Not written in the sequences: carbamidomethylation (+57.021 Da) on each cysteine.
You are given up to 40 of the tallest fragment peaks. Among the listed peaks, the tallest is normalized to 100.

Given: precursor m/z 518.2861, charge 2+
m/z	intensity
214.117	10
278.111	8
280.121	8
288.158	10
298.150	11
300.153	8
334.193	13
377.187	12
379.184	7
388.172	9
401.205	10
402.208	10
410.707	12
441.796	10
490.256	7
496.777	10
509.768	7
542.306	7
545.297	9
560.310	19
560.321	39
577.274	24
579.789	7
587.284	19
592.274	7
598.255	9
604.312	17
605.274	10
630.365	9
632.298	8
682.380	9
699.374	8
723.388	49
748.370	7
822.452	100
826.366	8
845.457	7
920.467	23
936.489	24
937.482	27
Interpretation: VNVYNLWK
Posterior probability: 99%
Mods: none
Chemical formula: C50H74N12O12
Matched intensity: 43%
Protein: 4-hydroxythreonine-4-phosphate dehydrogenase (SAMN05444388_111148, A0A1M5TIW6)
Taxon: Flavobacterium johnsoniae
Neutral mass: 1034.558 Da
Stretches of unproven order: N5-K8
Matched peaks: 560.321 [y4] | 723.388 [y5] | 822.452 [y6] | 936.489 [y7] | 214.117 [b2] | 542.306 [y4-H2O] | 509.768 [precursor-NH3^2] | 577.274 [int. YNLW]

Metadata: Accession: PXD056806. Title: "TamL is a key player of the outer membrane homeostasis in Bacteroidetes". Species sampled: Flavobacterium johnsoniae. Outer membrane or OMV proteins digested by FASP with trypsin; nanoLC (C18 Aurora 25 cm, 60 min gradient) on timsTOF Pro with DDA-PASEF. Conditions of this sample: medium: CYE medium. Enzymatic digestion was performed using trypsin. Run on timsTOF Pro.